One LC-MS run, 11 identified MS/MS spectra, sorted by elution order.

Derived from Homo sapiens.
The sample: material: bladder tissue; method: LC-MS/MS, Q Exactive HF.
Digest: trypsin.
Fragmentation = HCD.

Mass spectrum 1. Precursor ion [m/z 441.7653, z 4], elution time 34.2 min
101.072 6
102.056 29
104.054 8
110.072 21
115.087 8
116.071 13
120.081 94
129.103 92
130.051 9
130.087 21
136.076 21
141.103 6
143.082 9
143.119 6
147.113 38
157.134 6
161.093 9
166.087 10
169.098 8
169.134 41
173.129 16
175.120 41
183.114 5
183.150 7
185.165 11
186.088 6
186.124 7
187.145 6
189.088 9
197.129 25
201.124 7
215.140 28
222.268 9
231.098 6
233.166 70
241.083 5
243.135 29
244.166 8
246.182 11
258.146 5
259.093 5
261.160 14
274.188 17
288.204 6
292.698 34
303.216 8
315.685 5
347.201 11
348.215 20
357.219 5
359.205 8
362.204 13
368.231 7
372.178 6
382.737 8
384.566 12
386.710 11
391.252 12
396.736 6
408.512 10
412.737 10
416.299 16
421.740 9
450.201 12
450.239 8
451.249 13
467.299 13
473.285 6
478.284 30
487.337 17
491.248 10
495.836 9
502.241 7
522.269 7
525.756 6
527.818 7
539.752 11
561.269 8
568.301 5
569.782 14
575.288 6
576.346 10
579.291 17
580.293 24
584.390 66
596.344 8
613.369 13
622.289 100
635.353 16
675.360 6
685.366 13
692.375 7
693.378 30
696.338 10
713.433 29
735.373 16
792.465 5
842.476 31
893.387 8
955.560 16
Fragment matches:
immonium Q 101.072
immonium E 102.056
b(2) 2+ 129.103
y(1) 175.120
y(5) 2+ 292.698
y(2) 303.216
b(6)-NH3 2+ 347.201
y(6)-H2O 2+ 348.215
y(6) 2+ 357.219
int(IEE) 372.178
y(10) 3+ 384.566
b(7)-NH3 2+ 396.736
y(7)-H2O 2+ 412.737
y(3) 416.299
y(7) 2+ 421.740
b(4)-H2O 467.299
y(8) 2+ 478.284
y(4) 487.337
y(9) 2+ 527.818
int(PVIEE) 568.301
y(10) 2+ 576.346
y(5) 584.390
b(5)-NH3 596.344
b(5) 613.369
y(6) 713.433
b(7)-NH3 792.465
y(7) 842.476
y(8) 955.560
Ranking:
#1 KKVEQPVIEEPALKR (very strong, 99%)
Cleavages seen: 11 of 14
Species: Homo sapiens

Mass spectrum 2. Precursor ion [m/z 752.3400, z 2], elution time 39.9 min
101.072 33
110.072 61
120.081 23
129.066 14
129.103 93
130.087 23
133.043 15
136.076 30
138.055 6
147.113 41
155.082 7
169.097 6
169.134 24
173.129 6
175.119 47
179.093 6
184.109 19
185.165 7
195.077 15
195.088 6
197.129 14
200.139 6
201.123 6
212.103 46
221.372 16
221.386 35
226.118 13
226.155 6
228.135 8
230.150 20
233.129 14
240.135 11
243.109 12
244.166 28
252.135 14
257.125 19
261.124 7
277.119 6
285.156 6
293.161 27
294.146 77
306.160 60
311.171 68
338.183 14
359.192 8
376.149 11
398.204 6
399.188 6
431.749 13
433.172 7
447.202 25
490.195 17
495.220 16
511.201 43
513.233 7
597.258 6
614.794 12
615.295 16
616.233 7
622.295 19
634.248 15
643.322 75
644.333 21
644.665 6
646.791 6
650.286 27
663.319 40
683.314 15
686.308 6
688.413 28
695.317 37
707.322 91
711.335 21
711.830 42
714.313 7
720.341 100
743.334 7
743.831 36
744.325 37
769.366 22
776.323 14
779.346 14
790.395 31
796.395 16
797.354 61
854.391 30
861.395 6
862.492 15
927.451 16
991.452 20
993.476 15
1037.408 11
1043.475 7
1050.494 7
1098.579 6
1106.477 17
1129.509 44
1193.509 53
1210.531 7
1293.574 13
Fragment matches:
immonium H 110.072
immonium F 120.081
y(1)-H2O 129.103
y(1)-NH3 130.087
immonium C(cam) 133.043
y(1) 147.113
int(PV-CO) 169.134
a(2) 184.109
b(2)-NH3 195.077
int(PV) 197.129
b(2) 212.103
y(2)-CH4SO 230.150
y(2)-NH3 277.119
b(3)-H2O 293.161
y(2) 294.146
b(3) 311.171
b(4) 398.204
int(PVSD) 399.188
y(4)-CH4SO 447.202
b(5)-H2O 495.220
y(4) 511.201
b(5) 513.233
y(10) 2+ 597.258
y(11)-CH4SO 2+ 614.794
y(11)-CH4SO 2+ iso1 615.295
a(6) 622.295
y(6)-CH4SO 643.322
y(11) 2+ 646.791
b(6) 650.286
y(12)-CH4SO 2+ 663.319
int(PVSDHF) 683.314
y(12)-H2O 2+ 686.308
y(12) 2+ 695.317
y(6) 707.322
p-CH4SO 2+ 720.341
p-H2O 2+ 743.334
p-NH3 2+ 743.831
a(7) 769.366
b(7)-H2O 779.346
y(7)-CH4SO 790.395
b(7) 797.354
y(7) 854.391
y(8)-CH4SO 927.451
y(8) 991.452
b(9) 993.476
b(10) 1050.494
y(9) 1106.477
y(10)-CH4SO 1129.509
y(10) 1193.509
b(11) 1210.531
b(12)-CH4SO 1293.574
Ranking:
#1 NPVSDHFPVGC(cam)M(ox)K (very strong, 99%)
Cleavages seen: 11 of 12
Species: Homo sapiens

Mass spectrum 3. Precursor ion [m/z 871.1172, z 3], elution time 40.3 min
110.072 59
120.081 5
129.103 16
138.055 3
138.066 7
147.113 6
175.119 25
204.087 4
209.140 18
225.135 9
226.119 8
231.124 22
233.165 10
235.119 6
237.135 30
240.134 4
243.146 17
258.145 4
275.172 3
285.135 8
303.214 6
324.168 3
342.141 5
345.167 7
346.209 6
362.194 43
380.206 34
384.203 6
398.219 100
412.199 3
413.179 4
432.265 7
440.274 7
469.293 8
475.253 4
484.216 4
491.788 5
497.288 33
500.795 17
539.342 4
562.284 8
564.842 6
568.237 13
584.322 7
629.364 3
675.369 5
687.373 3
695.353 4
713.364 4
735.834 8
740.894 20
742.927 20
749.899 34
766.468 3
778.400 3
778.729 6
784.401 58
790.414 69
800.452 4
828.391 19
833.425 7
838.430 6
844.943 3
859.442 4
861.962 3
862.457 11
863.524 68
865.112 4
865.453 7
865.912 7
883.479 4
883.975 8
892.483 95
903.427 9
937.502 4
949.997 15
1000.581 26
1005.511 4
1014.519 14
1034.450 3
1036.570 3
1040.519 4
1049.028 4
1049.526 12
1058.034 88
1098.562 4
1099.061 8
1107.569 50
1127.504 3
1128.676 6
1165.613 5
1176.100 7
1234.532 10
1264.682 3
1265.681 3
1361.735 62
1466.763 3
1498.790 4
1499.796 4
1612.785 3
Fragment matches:
immonium H 110.072
immonium F 120.081
y(1) 175.119
int(HV-CO) 209.140
a(2) 233.165
int(HP) 235.119
int(HV) 237.135
int(EK-H2O) 240.134
int(EK) 258.145
int(FH) 285.135
y(2) 303.214
int(HVS) 324.168
b(3)-H2O 380.206
int(FHV) 384.203
b(3) 398.219
y(7) 2+ 432.265
y(3) 440.274
a(4) 469.293
b(4) 497.288
y(8) 2+ 500.795
y(4) 539.342
y(9) 2+ 564.842
b(5) 584.322
y(10) 2+ 629.364
b(6)-H2O 695.353
b(6) 713.364
y(12) 2+ 742.927
y(6) 766.468
y(20) 3+ 784.401
b(7) 828.391
y(21) 3+ 833.425
y(7) 863.524
p-H2O 3+ 865.112
p-H2O 3+ iso1 865.453
b(15)-H2O 2+ 865.912
y(15)-H2O 2+ 883.479
y(15)-NH3 2+ 883.975
y(15) 2+ 892.483
y(16) 2+ 949.997
y(8) 1000.581
y(17)-H2O 2+ 1005.511
y(17) 2+ 1014.519
y(18)-H2O 2+ 1049.028
y(18)-NH3 2+ 1049.526
y(18) 2+ 1058.034
y(19)-H2O 2+ 1098.562
y(19)-NH3 2+ 1099.061
y(19) 2+ 1107.569
b(10) 1127.504
y(9) 1128.676
y(20) 2+ 1176.100
Ranking:
#1 LFHVSEDPSDLNEKHPNLVHKR (very strong, 99%)
Cleavages seen: 17 of 21
Species: Homo sapiens

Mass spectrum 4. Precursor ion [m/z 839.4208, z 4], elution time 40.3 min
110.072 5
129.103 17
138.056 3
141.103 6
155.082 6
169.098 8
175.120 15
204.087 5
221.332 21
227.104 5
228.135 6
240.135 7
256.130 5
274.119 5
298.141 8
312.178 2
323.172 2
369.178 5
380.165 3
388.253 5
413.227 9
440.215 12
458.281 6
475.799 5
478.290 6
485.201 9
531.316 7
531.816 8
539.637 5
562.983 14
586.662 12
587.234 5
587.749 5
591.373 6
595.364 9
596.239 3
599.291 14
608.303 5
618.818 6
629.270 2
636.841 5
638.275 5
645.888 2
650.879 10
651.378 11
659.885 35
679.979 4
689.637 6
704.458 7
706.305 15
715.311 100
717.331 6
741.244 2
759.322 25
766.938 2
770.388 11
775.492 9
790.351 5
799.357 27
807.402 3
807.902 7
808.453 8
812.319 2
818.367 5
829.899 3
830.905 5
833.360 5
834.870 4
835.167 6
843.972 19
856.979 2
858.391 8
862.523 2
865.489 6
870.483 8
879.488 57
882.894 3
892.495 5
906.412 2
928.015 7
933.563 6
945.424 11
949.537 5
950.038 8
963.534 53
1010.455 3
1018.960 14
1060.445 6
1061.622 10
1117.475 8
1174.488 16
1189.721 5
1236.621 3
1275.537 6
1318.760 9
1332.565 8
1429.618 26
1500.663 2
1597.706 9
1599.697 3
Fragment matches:
immonium H 110.072
int(AP-CO) 141.103
int(PG) 155.082
int(AP) 169.098
y(1) 175.120
int(EP) 227.104
int(AAP) 240.135
int(PGT) 256.130
int(PEA) 298.141
y(2) 312.178
int(PAPG) 323.172
int(PEAA) 369.178
y(6) 2+ 380.165
b(7) 2+ 388.253
y(3) 413.227
int(PEAAA) 440.215
b(9)-H2O 2+ 458.281
b(4) 478.290
int(PGTGGD) 485.201
b(10) 2+ 531.316
b(10) 2+ iso1 531.816
b(16) 3+ 562.983
b(17) 3+ 586.662
y(11) 2+ 587.749
b(5) 591.373
b(11) 2+ 595.364
y(5) 599.291
y(12)-H2O 2+ 629.270
y(12) 2+ 638.275
b(12)-H2O 2+ 650.879
b(12)-H2O 2+ iso1 651.378
b(12) 2+ 659.885
b(6) 704.458
y(14)-H2O 2+ 706.305
y(14) 2+ 715.311
y(6) 759.322
b(7) 775.492
y(16)-H2O 2+ 790.351
y(16) 2+ 799.357
b(15) 2+ 808.453
y(17) 2+ 834.870
p-NH3 4+ 835.167
b(16) 2+ 843.972
y(7) 858.391
b(8) 862.523
b(17)-H2O 2+ 870.483
b(17) 2+ 879.488
b(18) 2+ 928.015
b(9) 933.563
y(8) 945.424
b(19) 2+ 963.534
y(21)-NH3 2+ 1010.455
y(21) 2+ 1018.960
y(9) 1060.445
b(10) 1061.622
y(10) 1117.475
y(11) 1174.488
b(11) 1189.721
y(12) 1275.537
b(12) 1318.760
y(13) 1332.565
y(14) 1429.618
y(15) 1500.663
y(16) 1597.706
Ranking:
#1 RLAHLLASAQKEPEAAAPAPGTGGDSVC(cam)GETHR (very strong, 99%)
Cleavages seen: 26 of 32
Species: Homo sapiens

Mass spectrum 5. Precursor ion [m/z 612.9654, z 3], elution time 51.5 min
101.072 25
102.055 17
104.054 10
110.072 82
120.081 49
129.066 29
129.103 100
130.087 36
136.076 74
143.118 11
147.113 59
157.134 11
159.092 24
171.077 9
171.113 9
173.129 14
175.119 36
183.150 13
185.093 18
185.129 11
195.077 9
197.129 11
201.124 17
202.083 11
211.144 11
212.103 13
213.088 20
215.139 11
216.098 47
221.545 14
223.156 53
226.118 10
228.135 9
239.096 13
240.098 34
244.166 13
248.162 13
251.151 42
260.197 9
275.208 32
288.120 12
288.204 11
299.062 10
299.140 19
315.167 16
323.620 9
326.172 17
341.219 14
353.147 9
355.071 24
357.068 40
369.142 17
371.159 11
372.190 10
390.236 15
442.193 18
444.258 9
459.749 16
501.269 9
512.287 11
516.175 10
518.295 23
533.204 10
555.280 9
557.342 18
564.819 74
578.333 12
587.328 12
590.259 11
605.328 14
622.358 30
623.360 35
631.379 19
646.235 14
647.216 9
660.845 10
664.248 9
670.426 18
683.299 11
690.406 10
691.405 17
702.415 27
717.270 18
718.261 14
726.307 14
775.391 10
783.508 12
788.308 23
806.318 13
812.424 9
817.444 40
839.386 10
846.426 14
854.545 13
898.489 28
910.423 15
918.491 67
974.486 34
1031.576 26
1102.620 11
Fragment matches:
a(1) 101.072
immonium E 102.055
immonium M 104.054
y(1)-H2O 129.103
y(1)-NH3 130.087
y(1) 147.113
b(2)-NH3 240.098
y(2) 275.208
int(TDA) 288.120
b(3)-NH3 369.142
int(QDK) 372.190
y(3) 390.236
y(8) 2+ 459.749
y(4)-NH3 501.269
b(4)-NH3 516.175
y(4) 518.295
b(4) 533.204
y(11) 2+ 587.328
y(5) 631.379
b(5)-H2O 646.235
b(5)-NH3 647.216
b(5) 664.248
y(6) 702.415
b(6)-H2O 717.270
b(6)-NH3 718.261
b(7)-H2O 788.308
b(7) 806.318
y(7) 817.444
y(8) 918.491
y(9) 1031.576
y(10) 1102.620
Ranking:
#1 QQEM(ox)MAALTDAIQDKK (strong, 85%)
#2 QQEMM(ox)AALTDAIQDKK (very weak, 15%)
Same sequence; the site is what is uncertain.
Cleavages seen: 12 of 15
Species: Homo sapiens

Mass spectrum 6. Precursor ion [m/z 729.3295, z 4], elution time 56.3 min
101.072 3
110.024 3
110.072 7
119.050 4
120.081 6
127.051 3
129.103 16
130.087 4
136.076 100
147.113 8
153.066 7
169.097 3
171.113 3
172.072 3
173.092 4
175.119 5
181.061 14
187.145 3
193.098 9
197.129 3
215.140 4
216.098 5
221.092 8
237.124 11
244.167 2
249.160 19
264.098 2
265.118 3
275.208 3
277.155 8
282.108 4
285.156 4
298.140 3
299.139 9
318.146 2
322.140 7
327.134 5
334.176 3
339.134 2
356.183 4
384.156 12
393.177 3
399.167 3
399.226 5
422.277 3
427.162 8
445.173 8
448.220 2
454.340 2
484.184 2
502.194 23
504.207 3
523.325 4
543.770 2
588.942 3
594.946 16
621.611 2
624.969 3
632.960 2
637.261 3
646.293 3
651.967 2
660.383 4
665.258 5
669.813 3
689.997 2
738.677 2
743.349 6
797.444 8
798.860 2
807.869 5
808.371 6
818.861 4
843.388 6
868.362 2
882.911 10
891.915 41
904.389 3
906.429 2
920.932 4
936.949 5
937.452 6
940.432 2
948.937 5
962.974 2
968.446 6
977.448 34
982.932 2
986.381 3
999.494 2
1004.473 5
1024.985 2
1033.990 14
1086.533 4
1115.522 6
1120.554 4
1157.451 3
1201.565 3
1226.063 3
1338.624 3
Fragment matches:
immonium H 110.072
immonium F 120.081
y(1)-H2O 129.103
y(1)-NH3 130.087
immonium Y 136.076
y(1) 147.113
int(PA) 169.097
int(LG) 171.113
int(GN) 172.072
a(2) 173.092
int(YG-CO) 193.098
int(YG) 221.092
int(TY-CO) 237.124
int(YL-CO) 249.160
int(TY) 265.118
y(2) 275.208
int(YL) 277.155
int(LGN) 285.156
int(PAE) 298.140
int(YY-CO) 299.139
int(TYG) 322.140
int(YY) 327.134
int(YLG) 334.176
int(YGY) 384.156
int(ATYG) 393.177
y(6) 2+ 399.226
y(3) 422.277
int(YLGN) 448.220
b(5)-H2O 504.207
y(4) 523.325
y(9) 2+ 543.770
y(15) 3+ 594.946
y(16) 3+ 632.960
y(17) 3+ 651.967
y(5) 660.383
y(11) 2+ 669.813
y(12) 2+ 743.349
y(6) 797.444
y(13)-H2O 2+ 798.860
y(13) 2+ 807.869
y(13) 2+ iso1 808.371
y(14) 2+ 843.388
y(15)-H2O 2+ 882.911
y(15) 2+ 891.915
y(16)-NH3 2+ 940.432
y(16) 2+ 948.937
y(17)-H2O 2+ 968.446
y(17) 2+ 977.448
y(8) 999.494
y(18)-H2O 2+ 1024.985
y(18) 2+ 1033.990
y(9) 1086.533
y(19) 2+ 1115.522
y(10) 1201.565
y(11) 1338.624
Ranking:
#1 Q(deam)ATYGYYLGNPAEFHDSSDHHTFKK (strong, 95%)
Cleavages seen: 18 of 24
Species: Homo sapiens

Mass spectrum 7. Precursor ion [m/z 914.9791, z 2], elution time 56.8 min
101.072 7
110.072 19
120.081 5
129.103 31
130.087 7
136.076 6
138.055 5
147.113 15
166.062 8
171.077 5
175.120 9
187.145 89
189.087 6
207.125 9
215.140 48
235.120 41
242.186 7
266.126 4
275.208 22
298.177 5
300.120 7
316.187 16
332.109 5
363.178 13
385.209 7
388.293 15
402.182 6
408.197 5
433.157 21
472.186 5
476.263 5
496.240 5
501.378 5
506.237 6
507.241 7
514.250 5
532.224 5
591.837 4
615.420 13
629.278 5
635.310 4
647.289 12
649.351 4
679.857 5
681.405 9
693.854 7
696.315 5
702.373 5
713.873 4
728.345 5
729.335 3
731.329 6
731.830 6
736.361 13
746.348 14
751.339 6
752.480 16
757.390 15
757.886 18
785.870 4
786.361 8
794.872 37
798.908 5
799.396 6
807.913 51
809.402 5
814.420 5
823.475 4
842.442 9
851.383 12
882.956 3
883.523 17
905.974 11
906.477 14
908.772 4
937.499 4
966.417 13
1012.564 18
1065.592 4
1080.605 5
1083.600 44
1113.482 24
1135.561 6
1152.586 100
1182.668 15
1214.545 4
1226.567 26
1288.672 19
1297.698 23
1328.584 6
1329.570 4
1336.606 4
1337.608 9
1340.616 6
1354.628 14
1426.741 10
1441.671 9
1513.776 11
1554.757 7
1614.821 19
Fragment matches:
immonium H 110.072
y(1)-H2O 129.103
y(1)-NH3 130.087
y(1) 147.113
int(TS-H2O) 171.077
a(2) 187.145
int(TS) 189.087
b(2) 215.140
int(LK) 242.186
y(2) 275.208
b(3)-H2O 298.177
b(3) 316.187
int(SED) 332.109
b(4)-H2O 385.209
y(3) 388.293
int(TSED) 433.157
y(4) 501.378
b(5)-H2O 514.250
y(10) 2+ 591.837
y(5) 615.420
b(6)-H2O 629.278
b(6) 647.289
y(11) 2+ 649.351
y(12) 2+ 713.873
b(7)-H2O 728.345
y(6) 752.480
y(13) 2+ 757.390
y(13) 2+ iso1 757.886
y(14)-H2O 2+ 798.908
y(14) 2+ 807.913
y(7) 883.523
p-H2O 2+ 905.974
p-H2O 2+ iso1 906.477
y(8) 1012.564
y(9)-H2O 1065.592
y(9) 1083.600
y(10) 1182.668
b(11) 1214.545
y(11) 1297.698
b(12) 1328.584
y(12) 1426.741
b(13) 1441.671
y(13) 1513.776
b(14) 1554.757
y(14) 1614.821
Ranking:
#1 TITSEDVAEMHNILKK (very strong, 99%)
Cleavages seen: 14 of 15
Species: Homo sapiens

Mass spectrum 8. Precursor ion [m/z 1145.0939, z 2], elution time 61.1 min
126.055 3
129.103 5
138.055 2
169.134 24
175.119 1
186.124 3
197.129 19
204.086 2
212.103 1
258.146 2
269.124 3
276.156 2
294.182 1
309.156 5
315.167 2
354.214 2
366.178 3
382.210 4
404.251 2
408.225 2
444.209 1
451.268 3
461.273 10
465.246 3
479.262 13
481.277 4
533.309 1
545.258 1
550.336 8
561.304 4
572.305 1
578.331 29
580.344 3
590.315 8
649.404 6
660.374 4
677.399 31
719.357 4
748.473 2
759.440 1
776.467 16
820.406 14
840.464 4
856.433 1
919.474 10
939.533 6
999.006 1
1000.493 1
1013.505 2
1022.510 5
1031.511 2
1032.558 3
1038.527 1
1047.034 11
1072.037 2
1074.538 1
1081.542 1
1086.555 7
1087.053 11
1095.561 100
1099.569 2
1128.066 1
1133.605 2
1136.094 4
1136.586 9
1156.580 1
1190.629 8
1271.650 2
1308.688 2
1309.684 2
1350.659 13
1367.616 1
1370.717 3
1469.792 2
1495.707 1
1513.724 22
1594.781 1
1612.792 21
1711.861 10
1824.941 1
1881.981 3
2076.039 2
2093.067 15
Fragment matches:
y(1)-H2O 129.103
a(2) 169.134
int(GK) 186.124
b(2) 197.129
int(PN) 212.103
y(2)-H2O 258.146
int(PNG) 269.124
y(2) 276.156
b(3) 294.182
int(PPN) 309.156
int(EGK) 315.167
int(PPNG) 366.178
int(PNGL) 382.210
y(3) 404.251
b(4) 408.225
int(EEGK) 444.209
y(4) 461.273
b(5) 465.246
int(PPNGL) 479.262
int(PNGLV) 481.277
a(6) 550.336
b(6)-NH3 561.304
y(5)-H2O 572.305
b(6) 578.331
int(PNGLVV) 580.344
y(5) 590.315
a(7) 649.404
b(7)-NH3 660.374
b(7) 677.399
y(6) 719.357
a(8) 748.473
b(8)-NH3 759.440
b(8) 776.467
y(7) 820.406
y(15) 2+ 856.433
y(8) 919.474
b(9) 939.533
b(19)-NH3 2+ 999.006
y(9) 1032.558
y(19)-NH3 2+ 1038.527
y(19) 2+ 1047.034
b(20) 2+ 1072.037
b(10)-H2O 1081.542
y(20)-H2O 2+ 1086.555
y(20)-NH3 2+ 1087.053
y(20) 2+ 1095.561
b(10) 1099.569
y(10) 1133.605
p-H2O 2+ 1136.094
p-NH3 2+ 1136.586
b(11) 1156.580
y(11) 1190.629
y(12) 1350.659
b(13) 1370.717
b(14) 1469.792
y(13)-H2O 1495.707
y(13) 1513.724
y(14)-H2O 1594.781
y(14) 1612.792
y(15) 1711.861
y(16) 1824.941
y(17) 1881.981
y(19)-NH3 2076.039
y(19) 2093.067
Ranking:
#1 VPPNGLVVYC(cam)GTIVTEEGKEK (very strong, 99%)
Cleavages seen: 20 of 20
Species: Homo sapiens

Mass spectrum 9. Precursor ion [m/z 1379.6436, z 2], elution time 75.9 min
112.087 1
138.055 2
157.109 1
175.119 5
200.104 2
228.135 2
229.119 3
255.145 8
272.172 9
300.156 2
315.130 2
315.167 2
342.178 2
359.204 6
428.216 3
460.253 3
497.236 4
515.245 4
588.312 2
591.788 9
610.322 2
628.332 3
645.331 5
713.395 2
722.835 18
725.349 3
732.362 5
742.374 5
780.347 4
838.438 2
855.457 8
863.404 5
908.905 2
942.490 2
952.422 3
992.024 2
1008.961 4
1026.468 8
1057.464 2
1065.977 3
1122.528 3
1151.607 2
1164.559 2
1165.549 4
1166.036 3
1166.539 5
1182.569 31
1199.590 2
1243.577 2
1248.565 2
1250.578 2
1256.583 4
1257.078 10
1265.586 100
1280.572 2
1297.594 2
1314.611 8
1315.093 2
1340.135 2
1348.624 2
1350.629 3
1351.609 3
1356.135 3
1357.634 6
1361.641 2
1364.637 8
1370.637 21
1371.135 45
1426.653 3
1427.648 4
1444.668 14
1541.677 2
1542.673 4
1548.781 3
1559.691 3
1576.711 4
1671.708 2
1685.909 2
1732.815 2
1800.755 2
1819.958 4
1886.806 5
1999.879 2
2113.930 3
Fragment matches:
immonium R-NH3 112.087
y(1)-H2O 157.109
y(1) 175.119
int(AQ) 200.104
int(LN) 228.135
b(2) 229.119
y(2)-NH3 255.145
y(2) 272.172
b(3) 300.156
int(DAQ) 315.130
int(SLN) 315.167
y(3)-NH3 342.178
y(3) 359.204
b(4) 428.216
y(4) 460.253
b(5)-H2O 497.236
b(5) 515.245
y(5) 588.312
b(6)-H2O 610.322
b(6) 628.332
y(6) 645.331
y(12) 2+ 722.835
b(7)-NH3 725.349
y(7) 732.362
b(7) 742.374
y(13) 2+ 780.347
b(8)-NH3 838.438
b(8) 855.457
y(8) 863.404
y(15) 2+ 908.905
b(9) 942.490
y(16) 2+ 952.422
y(17) 2+ 1008.961
y(9) 1026.468
y(18) 2+ 1065.977
y(19) 2+ 1122.528
y(10)-H2O 1164.559
y(10)-NH3 1165.549
y(20) 2+ 1166.036
y(20) 2+ iso1 1166.539
y(10) 1182.569
b(11) 1199.590
y(22)-H2O 2+ 1256.583
y(22)-NH3 2+ 1257.078
y(22) 2+ 1265.586
y(11)-NH3 1280.572
y(11) 1297.594
b(12) 1314.611
p-H2O 2+ 1370.637
p-NH3 2+ 1371.135
y(12)-H2O 1426.653
y(12)-NH3 1427.648
y(12) 1444.668
y(13)-H2O 1541.677
y(13)-NH3 1542.673
y(13) 1559.691
b(14) 1576.711
y(14)-NH3 1671.708
b(15) 1732.815
y(16)-NH3 1886.806
y(17)-NH3 1999.879
b(18) 2113.930
Ranking:
#1 LDAQSLNLSQEDFDRYMSGQTSPR (very strong, 99%)
Cleavages seen: 21 of 23
Species: Homo sapiens

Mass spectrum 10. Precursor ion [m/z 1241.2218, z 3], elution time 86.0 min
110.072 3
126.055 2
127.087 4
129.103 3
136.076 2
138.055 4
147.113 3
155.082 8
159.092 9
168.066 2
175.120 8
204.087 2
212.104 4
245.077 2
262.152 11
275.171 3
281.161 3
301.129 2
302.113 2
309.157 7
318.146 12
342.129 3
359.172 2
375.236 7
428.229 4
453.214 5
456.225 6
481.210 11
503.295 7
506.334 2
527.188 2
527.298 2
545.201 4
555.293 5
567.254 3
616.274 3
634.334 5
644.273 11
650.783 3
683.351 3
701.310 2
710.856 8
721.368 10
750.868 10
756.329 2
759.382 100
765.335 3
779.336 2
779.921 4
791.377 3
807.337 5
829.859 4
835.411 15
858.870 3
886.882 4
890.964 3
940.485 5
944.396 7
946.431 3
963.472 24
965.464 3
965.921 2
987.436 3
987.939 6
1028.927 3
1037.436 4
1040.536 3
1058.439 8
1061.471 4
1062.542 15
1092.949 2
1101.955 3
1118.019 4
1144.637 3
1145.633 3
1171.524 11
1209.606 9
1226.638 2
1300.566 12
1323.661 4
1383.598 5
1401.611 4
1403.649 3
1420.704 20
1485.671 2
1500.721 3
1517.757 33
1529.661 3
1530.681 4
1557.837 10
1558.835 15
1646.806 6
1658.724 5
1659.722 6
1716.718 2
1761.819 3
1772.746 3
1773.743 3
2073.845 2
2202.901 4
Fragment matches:
immonium H 110.072
immonium Y 136.076
immonium W 159.092
y(1) 175.120
int(PN) 212.104
int(DE) 245.077
y(2) 262.152
int(YH) 301.129
b(3)-H2O 302.113
y(5)-NH3 2+ 309.157
int(DEP) 342.129
int(PNF) 359.172
y(3) 375.236
int(PPNF) 456.225
y(4) 503.295
int(PPNFV) 555.293
y(5) 634.334
int(PPNFVQ) 683.351
y(12) 2+ 710.856
y(6) 721.368
y(13)-NH3 2+ 750.868
y(13) 2+ 759.382
y(7) 835.411
y(8) 963.472
y(9) 1062.542
y(10) 1209.606
y(11) 1323.661
y(12) 1420.704
y(13)-NH3 1500.721
y(13) 1517.757
y(14) 1646.806
y(15) 1761.819
Ranking:
#1 (ac)-GGYYYYHNLETQEGGWDEPPNFVQNSMQLSR (strong, 90%)
Cleavages seen: 15 of 30
Species: Homo sapiens

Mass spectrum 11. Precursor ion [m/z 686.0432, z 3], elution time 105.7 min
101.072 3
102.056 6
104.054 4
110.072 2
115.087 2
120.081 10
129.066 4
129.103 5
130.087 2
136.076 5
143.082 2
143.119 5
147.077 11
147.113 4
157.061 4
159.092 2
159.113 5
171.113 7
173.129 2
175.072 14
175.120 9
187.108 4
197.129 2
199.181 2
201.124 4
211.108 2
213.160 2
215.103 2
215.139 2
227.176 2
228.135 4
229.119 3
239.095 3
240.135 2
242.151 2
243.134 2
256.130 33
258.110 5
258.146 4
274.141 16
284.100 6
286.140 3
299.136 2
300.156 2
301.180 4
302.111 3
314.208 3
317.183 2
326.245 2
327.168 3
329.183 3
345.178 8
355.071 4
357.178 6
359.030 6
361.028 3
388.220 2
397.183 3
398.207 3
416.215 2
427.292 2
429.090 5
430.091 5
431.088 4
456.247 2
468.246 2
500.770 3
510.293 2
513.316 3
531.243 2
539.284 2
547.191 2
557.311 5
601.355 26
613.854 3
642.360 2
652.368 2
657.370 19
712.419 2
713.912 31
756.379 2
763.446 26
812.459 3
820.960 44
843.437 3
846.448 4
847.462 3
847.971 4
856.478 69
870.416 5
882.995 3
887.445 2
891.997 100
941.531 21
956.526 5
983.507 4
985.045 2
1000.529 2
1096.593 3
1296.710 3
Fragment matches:
int(AA-CO) 115.087
int(AA) 143.082
int(VA-CO) 143.119
a(2) 147.077
b(2)-H2O 157.061
int(SV-CO) 159.113
int(VA) 171.113
int(IS-CO) 173.129
b(2) 175.072
y(1) 175.120
int(SV) 187.108
int(LL-CO) 199.181
int(IS) 201.124
int(VI) 213.160
int(DV) 215.103
int(LL) 227.176
int(LN) 228.135
int(SVA-H2O) 240.135
int(VAA) 242.151
b(3)-H2O 256.130
int(AAD) 258.110
int(SVA) 258.146
b(3) 274.141
int(ADV) 286.140
y(6) 2+ 301.180
int(ISL) 314.208
a(4) 317.183
b(4)-H2O 327.168
int(SVAA) 329.183
b(4) 345.178
int(VAAD) 357.178
a(5) 388.220
b(5)-H2O 398.207
b(5) 416.215
int(ISLL) 427.292
y(10) 2+ 500.770
b(6) 531.243
y(11) 2+ 557.311
y(6) 601.355
y(12) 2+ 613.854
y(13) 2+ 657.370
y(14) 2+ 713.912
y(8)-NH3 756.379
y(15) 2+ 763.446
y(16) 2+ 820.960
y(17)-NH3 2+ 847.971
y(17) 2+ 856.478
y(9)-NH3 870.416
y(18)-H2O 2+ 882.995
y(9) 887.445
y(18) 2+ 891.997
y(19) 2+ 941.531
y(10)-NH3 983.507
y(20) 2+ 985.045
y(10) 1000.529
y(11)-NH3 1096.593
y(13)-NH3 1296.710
Ranking:
#1 SSVAADVISLLLNGDGGVGRR (very strong, 99%)
Cleavages seen: 14 of 20
Species: Homo sapiens